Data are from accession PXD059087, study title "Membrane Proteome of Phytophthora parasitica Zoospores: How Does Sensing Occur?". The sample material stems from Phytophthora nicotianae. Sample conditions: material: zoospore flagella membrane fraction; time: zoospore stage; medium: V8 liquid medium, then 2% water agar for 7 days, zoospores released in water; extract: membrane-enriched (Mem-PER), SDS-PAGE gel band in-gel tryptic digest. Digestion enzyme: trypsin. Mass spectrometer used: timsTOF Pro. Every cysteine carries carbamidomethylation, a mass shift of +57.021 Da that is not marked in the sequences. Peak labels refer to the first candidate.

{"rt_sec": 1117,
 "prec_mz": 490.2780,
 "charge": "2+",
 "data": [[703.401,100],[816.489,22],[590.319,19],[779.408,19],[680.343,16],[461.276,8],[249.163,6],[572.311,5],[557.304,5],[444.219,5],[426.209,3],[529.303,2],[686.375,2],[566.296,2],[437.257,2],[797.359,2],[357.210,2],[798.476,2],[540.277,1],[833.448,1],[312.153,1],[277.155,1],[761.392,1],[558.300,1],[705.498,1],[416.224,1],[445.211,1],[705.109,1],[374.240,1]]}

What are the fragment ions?
y_4	374.240
y_5	461.276
y_6	590.319
y_7	703.401
y_8	816.489
b_2	277.155
b_8	833.448
y_6-H2O	572.311
y_7-NH3	686.375
y_8-H2O	798.476
a_2	249.163

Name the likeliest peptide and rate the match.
{"YILESLGGK": "99%"}

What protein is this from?
Glutamate carboxypeptidase (L917_02125, W2LXD0), residues 371 to 379 (not unique: other genes encoding it, 3).

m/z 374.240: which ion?
m/z 374.240 corresponds to y_4, i.e. the last 4 residues (LGGK), charge 1+.